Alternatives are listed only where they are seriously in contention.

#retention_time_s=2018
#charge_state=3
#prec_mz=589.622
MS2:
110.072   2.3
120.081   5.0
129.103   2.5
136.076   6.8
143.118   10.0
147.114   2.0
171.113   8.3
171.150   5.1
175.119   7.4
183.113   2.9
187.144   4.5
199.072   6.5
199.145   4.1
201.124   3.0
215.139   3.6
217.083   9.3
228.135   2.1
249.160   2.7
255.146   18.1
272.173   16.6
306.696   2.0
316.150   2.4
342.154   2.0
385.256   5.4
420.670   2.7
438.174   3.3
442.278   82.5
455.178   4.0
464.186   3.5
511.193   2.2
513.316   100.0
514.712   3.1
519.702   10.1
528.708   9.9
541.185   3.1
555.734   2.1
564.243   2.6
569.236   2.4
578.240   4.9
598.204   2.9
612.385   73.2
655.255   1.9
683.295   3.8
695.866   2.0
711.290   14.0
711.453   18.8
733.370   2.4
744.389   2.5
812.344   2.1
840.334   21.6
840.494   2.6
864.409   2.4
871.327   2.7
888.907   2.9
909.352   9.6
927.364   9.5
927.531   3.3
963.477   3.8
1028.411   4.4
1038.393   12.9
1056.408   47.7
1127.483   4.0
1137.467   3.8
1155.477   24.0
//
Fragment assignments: 175.119 -> y1, 272.173 -> y2, 385.256 -> y3, 442.278 -> y4, 513.316 -> y5, 612.385 -> y6, 306.696 -> y6 2+, 711.453 -> y7, 840.494 -> y8, 927.531 -> y9, 541.185 -> b4, 598.204 -> b5, 711.290 -> b6, 840.334 -> b7, 420.670 -> b7 2+, 927.364 -> b8, 464.186 -> b8 2+, 1056.408 -> b9, 528.708 -> b9 2+, 1155.477 -> b10, 578.240 -> b10 2+, 255.146 -> y2-NH3, 909.352 -> b8-H2O, 455.178 -> b8-H2O 2+, 1038.393 -> b9-H2O, 519.702 -> b9-H2O 2+, 1137.467 -> b10-H2O, 569.236 -> b10-H2O 2+, 683.295 -> b13-NH3 2+, 1028.411 -> a9, 1127.483 -> a10, 143.118 -> int(GI-CO), 171.113 -> int(GI), 171.150 -> int(VV-CO), 199.072 -> int(ES-H2O), 199.145 -> int(VV), 217.083 -> int(ES), 228.135 -> int(VAG), 316.150 -> int(SEV), 110.072 -> imm H
Call: QDHC(+57.02)GIESEVVAGIPR
Assignment confidence: 0.99
Runners-up: none close
Molecular formula: C73H119N23O26S
Calculated monoisotopic mass: 1765.8417 Da
Explained intensity: 89%
Backbone bonds with an ion: 12 of 15
Protein match: Cathepsin B (CTSB, P07858)
Location: 316-331
Measured neutral mass: 1765.844 Da
Order not fixed by the main ion series: Q1-C4

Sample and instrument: Origin (species): Homo sapiens. The spectra were recorded with HCD fragmentation.